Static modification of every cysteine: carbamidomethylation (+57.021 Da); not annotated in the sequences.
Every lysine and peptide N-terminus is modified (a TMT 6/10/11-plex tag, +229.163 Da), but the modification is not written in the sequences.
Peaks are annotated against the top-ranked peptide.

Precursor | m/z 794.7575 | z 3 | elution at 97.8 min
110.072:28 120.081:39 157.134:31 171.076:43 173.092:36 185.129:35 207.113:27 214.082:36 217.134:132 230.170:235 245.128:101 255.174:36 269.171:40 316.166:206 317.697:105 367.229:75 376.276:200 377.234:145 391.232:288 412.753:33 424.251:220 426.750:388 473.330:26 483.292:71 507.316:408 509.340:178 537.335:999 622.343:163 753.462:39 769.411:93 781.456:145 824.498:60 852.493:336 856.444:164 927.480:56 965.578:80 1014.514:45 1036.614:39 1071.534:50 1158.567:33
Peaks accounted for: 376.276 y1, 507.316 y2, 622.343 y3, 769.411 y4, 856.444 y5, 927.480 y6, 1014.514 y7, 1071.534 y8, 1158.567 y9, 367.229 b1, 424.251 b2, 537.335 b3, 269.171 b3^2, 317.697 b4^2, 781.456 b5, 391.232 b5^2, 852.493 b6, 426.750 b6^2, 965.578 b7, 483.292 b7^2, 1036.614 b8, 509.340 a3, 753.462 a5, 824.498 a6, 157.134 internal-AL-CO, 173.092 internal-AT, 185.129 internal-AL, 217.134 internal-PF-CO, 245.128 internal-PF, 316.166 internal-PFA, 110.072 imm. H, 120.081 imm. F, 230.170 cleaved tag
First choice: HGIPFALATSSGSASFDMK, confident, 99%
PTMs: only the fixed ones
Theoretical neutral mass: 2381.2455 Da
Error: +2.2 ppm
Bonds covered: 17 of 18
Measured neutral mass: 2381.251 Da

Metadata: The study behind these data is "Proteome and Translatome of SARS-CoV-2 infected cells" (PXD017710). The sample derives from Homo sapiens. Sample details: run type: fraction series; material: cells; fraction: 8. Digestion was done with trypsin. Fragmentation was carried out by HCD, with Q Exactive HF as the instrument.